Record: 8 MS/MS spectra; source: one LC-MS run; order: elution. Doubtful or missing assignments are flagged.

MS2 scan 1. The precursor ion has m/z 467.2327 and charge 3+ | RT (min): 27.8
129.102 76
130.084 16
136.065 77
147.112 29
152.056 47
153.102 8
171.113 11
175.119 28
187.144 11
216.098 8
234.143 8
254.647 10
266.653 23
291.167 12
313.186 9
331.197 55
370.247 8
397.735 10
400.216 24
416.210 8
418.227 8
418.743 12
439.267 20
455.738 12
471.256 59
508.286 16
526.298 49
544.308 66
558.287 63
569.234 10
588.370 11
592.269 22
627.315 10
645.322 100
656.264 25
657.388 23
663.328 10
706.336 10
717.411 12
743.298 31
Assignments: {"y1 +K": 147.112, "y2 +S": 234.143, "y3 +P": 331.197, "y5 +AS[Phospho]": 569.234, "y6 +S": 656.264, "y7 +S": 743.298, "b3 +KIQ": 370.247, "b5 +SS": 544.308, "b6 +L": 657.388, "y1-H2O": 129.102, "y1-NH3": 130.084, "y3-H2O": 313.186, "y4-H3PO4": 400.216, "y5-H3PO4": 471.256, "y6-H3PO4": 558.287, "y7-H3PO4": 645.322, "b4-H2O": 439.267, "b5-H2O": 526.298, "internal QS": 216.098, "internal IQSS": 416.210}
Proposed peptide: KIQSSLSSAS[Phospho]PSK (prob. 95%)
Formula: C55H99N16O24P
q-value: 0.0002
Source protein: ORC ubiquitin ligase 1 (OBI1, Q5W0B1)
Location: 710-722

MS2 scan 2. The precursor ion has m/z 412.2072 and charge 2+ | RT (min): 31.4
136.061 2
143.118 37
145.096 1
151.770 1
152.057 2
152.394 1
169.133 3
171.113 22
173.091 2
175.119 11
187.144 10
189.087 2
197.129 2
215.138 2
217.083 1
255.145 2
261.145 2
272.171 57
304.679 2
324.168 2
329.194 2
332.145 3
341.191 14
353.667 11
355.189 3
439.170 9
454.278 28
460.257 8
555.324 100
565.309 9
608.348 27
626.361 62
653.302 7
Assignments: {"y1 +R": 175.119, "y2 +P": 272.171, "y3 +S[Phospho]": 439.170, "y5 +TI": 653.302, "b2 +VA": 171.113, "y2-NH3": 255.145, "y3-H3PO4": 341.191, "y4-H3PO4": 454.278, "y5-H3PO4": 555.324, "y6-H3PO4": 626.361, "y6-H2O^2": 353.667, "a2": 143.118, "internal AT-CO": 145.096, "internal AT": 173.091, "internal TI-CO": 187.144, "internal TI-H2O": 197.129, "internal TI": 215.138}
Proposed peptide: VATIS[Phospho]PR (prob. 99%)
Formula: C32H59N10O13P
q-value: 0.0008
Source protein: Tau-tubulin kinase 1 (TTBK1, Q5TCY1)
Location: 1037-1043

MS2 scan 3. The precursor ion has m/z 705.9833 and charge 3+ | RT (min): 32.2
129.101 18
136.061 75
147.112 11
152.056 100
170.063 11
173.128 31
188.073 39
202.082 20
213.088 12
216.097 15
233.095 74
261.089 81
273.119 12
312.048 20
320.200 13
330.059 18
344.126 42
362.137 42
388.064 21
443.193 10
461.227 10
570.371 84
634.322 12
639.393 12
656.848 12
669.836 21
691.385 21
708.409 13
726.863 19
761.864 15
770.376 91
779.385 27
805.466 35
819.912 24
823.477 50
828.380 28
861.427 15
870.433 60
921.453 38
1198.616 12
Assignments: {"y1 +K": 147.112, "y5": 570.371, "y8 +PSS[Phospho]": 921.453, "y8^2": 461.227, "b2 +ME": 261.089, "b3 +T": 362.137, "y1-H2O": 129.101, "y6-H3PO4": 639.393, "y6-H3PO4^2": 320.200, "y8-H3PO4": 823.477, "y12-H3PO4": 1198.616, "y16-H3PO4^2": 779.385, "b3-H2O": 344.126, "b4-H2O": 443.193, "a2": 233.095, "internal SN": 202.082, "internal SNA": 273.119}
Proposed peptide: METVSNASSSSNPSS[Phospho]PGRIK (prob. 90%)
Formula: C81H139N26O36PS
Source protein: Sister chromatid cohesion protein PDS5 homolog B (PDS5B, Q9NTI5)
Location: 1152-1171

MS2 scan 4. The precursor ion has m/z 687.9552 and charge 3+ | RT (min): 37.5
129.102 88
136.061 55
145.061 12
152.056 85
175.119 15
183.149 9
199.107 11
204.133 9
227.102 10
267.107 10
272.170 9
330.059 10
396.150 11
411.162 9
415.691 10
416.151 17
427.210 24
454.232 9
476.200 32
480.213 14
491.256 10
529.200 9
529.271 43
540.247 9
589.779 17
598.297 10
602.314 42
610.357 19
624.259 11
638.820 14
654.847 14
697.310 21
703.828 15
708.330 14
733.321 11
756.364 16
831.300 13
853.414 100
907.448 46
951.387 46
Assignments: {"y1 +R": 175.119, "y4 +PQE": 529.271, "y8": 951.387, "y8^2": 476.200, "y9^2 +K": 540.247, "y10^2 +V": 589.779, "y12^2 +LD": 703.828, "b2 +SG": 145.061, "y5-H3PO4": 598.297, "y7-H3PO4": 756.364, "y8-H3PO4": 853.414, "y8-H3PO4^2": 427.210, "y9-H3PO4^2": 491.256, "y12-H3PO4^2": 654.847}
Proposed peptide: SGSS[Phospho]QELDVKPSAS[Phospho]PQER (prob. 45%) or SGS[Phospho]SQELDVKPSAS[Phospho]PQER (prob. 45%) or S[Phospho]GSSQELDVKPSAS[Phospho]PQER (prob. 5%)
These differ only in where the modification sits.
Source protein: Serine/arginine repetitive matrix protein 2 (SRRM2, Q9UQ35)
Location: 1539-1556

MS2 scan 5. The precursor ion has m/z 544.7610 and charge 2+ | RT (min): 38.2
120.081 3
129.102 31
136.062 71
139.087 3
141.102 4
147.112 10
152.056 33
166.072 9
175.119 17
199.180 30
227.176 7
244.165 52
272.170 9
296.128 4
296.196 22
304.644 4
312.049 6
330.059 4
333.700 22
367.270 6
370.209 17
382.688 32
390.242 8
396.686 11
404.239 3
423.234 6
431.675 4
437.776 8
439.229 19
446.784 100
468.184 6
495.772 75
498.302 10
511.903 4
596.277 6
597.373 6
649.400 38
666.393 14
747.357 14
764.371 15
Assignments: {"y1 +K": 147.112, "y2 +P": 244.165, "y4 +GS[Phospho]": 468.184, "y5 +K": 596.277, "y7^2 +S[Phospho]V": 431.675, "b2 +LL": 227.176, "y1-H2O": 129.102, "y4-H3PO4": 370.209, "y5-H3PO4": 498.302, "y6-H3PO4": 597.373, "y7-H3PO4": 764.371, "y7-H3PO4^2": 382.688, "y8-H3PO4^2": 439.229, "b3-H3PO4": 296.196, "a2": 199.180, "precursor-H3PO4^2": 495.772}
Proposed peptide: LLS[Phospho]VKGS[Phospho]PK (prob. 99%)
Formula: C42H79N11O18P2
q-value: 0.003
Source protein: Msx2-interacting protein (SPEN, Q96T58)
Location: 1281-1289

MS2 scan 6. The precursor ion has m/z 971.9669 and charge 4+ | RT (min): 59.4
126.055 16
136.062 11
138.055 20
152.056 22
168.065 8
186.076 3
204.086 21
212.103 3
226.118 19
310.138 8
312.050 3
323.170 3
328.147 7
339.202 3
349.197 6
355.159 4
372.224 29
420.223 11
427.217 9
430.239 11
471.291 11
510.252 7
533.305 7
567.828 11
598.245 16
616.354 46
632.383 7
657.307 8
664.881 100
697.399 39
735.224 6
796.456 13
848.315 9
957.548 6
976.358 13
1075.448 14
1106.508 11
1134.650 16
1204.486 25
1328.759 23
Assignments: {"y3 +PQK": 372.224, "y4 +V": 471.291, "y6^2 +PE": 349.197, "y7 +V": 796.456, "y10 +PQI": 1134.650, "y10^2": 567.828, "y11^2 +P": 616.354, "y12 +P": 1328.759, "y12^2": 664.881, "b7": 848.315, "b9 +QV": 1075.448, "b10 +E": 1204.486, "b10-H3PO4": 1106.508, "internal PQ": 226.118, "internal PTE-H2O": 310.138, "internal PPQ": 323.170, "internal PTE": 328.147, "internal PQI": 339.202, "internal EPGA": 355.159, "internal PPPQ": 420.223, "internal VPTE": 427.217, "internal PPPQI": 533.305, "internal PGAEQD": 598.245, "internal PTEVTE": 657.307}
Proposed peptide: S[Phospho]HSLDDLQVEPGAEQDVPTEVTEPPPQIVPEVPQK (prob. 65%) or SHS[Phospho]LDDLQVEPGAEQDVPTEVTEPPPQIVPEVPQK (prob. 25%)
These differ only in where the modification sits.
Source protein: SAM and SH3 domain-containing protein 1 (SASH1, O94885)
Location: 837-871

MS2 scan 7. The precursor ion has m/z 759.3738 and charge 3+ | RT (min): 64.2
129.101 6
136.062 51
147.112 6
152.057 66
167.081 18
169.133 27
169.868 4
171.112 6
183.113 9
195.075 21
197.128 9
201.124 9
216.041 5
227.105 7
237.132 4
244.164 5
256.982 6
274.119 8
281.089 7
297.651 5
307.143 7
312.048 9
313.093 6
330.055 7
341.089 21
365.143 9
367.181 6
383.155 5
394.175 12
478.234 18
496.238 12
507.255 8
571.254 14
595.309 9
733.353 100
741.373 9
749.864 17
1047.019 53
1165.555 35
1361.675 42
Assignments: {"y1 +K": 147.112, "y2 +C[Carbamidomethyl]": 307.143, "y3 +S": 394.175, "y4 +L": 507.255, "y6 +PE": 733.353, "y6^2": 367.181, "y10": 1165.555, "y12 +PV": 1361.675, "y13^2 +H": 749.864, "b2 +LS[Phospho]": 281.089, "y1-H2O": 129.101, "b2-H3PO4": 183.113}
Proposed peptide: LS[Phospho]PTSLVHPVMSTLPELSC[Carbamidomethyl]K (prob. 65%) or LSPTS[Phospho]LVHPVMSTLPELSC[Carbamidomethyl]K (prob. 15%) or LSPT[Phospho]SLVHPVMSTLPELSC[Carbamidomethyl]K (prob. 10%)
These differ only in where the modification sits.
Source protein: LIM domain-containing protein 1 (LIMD1, Q9UGP4)
Location: 383-402

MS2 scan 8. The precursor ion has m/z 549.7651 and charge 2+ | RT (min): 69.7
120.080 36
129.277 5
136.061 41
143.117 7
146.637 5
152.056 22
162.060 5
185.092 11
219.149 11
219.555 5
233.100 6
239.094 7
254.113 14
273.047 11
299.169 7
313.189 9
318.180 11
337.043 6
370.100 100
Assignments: {"y2 +SS[Phospho]": 273.047, "y3 +P": 370.100, "b3 +GLF": 318.180, "a2": 143.117, "internal PS": 185.092, "internal VQA": 299.169, "internal QAL": 313.189, "imm(F)": 120.080}
Proposed peptide: GLFVQALPSS[Phospho] (prob. 60%) or GLFVQALPS[Phospho]S (prob. 30%)
These differ only in where the modification sits.
Source protein: MHC class II regulatory factor RFX1 (RFX1, P22670)
Location: 970-979

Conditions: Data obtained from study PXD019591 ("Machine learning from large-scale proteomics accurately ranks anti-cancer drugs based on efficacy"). Species sampled: Homo sapiens. Sample conditions: material: cancer cell line. For digestion, trypsin was used. Instrument: Q Exactive Plus.